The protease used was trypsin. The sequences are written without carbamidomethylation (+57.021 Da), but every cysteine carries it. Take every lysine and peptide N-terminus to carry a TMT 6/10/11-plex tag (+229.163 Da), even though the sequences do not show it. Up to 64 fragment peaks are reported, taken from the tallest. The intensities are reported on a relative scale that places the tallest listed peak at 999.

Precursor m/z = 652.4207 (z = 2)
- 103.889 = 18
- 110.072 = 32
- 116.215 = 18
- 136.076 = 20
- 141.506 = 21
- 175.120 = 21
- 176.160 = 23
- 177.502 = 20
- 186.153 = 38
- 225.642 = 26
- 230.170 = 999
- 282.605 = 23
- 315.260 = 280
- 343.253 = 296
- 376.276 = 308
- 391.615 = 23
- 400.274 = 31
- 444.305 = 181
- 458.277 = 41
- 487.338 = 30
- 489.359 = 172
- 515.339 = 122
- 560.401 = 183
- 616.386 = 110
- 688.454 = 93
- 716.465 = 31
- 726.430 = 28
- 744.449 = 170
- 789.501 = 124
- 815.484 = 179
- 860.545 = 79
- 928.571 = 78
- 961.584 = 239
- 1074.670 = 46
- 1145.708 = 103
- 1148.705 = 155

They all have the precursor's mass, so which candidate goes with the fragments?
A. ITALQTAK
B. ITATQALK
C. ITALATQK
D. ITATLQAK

B fits best. Matching b and y ions: 8 for A, 14 for B, 8 for C and 10 for D.

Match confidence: confident
Peak assignments: 230.17 = tag ion, 315.26 = a1+, 343.25 = b1+, 376.28 = y1+, 444.31 = b2+, 487.34 = a3+, 489.36 = y2+, 515.34 = b3+, 560.40 = y3+, 616.39 = b4+, 688.45 = y4+, 726.43 = b5-H2O+, 744.45 = b5+, 789.50 = y5+, 815.48 = b6+, 860.55 = y6+, 928.57 = b7+, 961.58 = y7+